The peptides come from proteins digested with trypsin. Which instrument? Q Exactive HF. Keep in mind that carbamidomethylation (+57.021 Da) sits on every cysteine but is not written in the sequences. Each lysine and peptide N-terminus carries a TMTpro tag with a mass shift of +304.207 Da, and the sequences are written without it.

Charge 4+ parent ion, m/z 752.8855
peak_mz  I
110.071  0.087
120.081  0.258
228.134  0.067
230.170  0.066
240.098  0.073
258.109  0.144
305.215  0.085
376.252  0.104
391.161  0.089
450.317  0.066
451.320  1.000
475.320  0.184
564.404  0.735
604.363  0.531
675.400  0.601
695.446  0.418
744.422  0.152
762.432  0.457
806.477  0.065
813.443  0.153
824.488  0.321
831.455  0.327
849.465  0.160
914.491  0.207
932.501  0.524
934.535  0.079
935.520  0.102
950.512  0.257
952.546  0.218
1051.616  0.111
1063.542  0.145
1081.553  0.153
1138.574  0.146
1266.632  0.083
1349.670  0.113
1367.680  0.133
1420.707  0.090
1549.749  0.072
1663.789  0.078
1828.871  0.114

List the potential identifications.
AVEASSTMGQTAENFEVQEMLK
Conf.: 0.99

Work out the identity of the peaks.
imm(F) = 120.08, internal VQ = 228.13, internal QE-H2O = 240.10, internal QE = 258.11, intact tag = 305.22, b(1) = 376.25, internal ENF = 391.16, y(1) = 451.32, b(2) = 475.32, y(2) = 564.40, b(3) = 604.36, b(4) = 675.40, y(3) = 695.45, b(5)-H2O = 744.42, b(5) = 762.43, y(4)-H2O = 806.48, y(4) = 824.49, b(6)-H2O = 831.46, b(6) = 849.47, b(7)-H2O = 932.50, y(5)-H2O = 934.54, y(5)-NH3 = 935.52, b(7) = 950.51, y(5) = 952.55, y(6) = 1051.62, b(8)-H2O = 1063.54, b(8) = 1081.55, b(9) = 1138.57, b(10) = 1266.63, b(11)-H2O = 1349.67, b(11) = 1367.68, b(12)-H2O = 1420.71, b(13)-H2O = 1549.75, b(14)-H2O = 1663.79, b(15) = 1828.87

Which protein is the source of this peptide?
Sperm antigen with calponin homology and coiled-coil domains 1 (Specc1, A0A0G2K5D7), residues 564 to 585.

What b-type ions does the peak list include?
b1, b2, b3, b4, b5, b6, b7, b8, b9, b10, b11 and b15.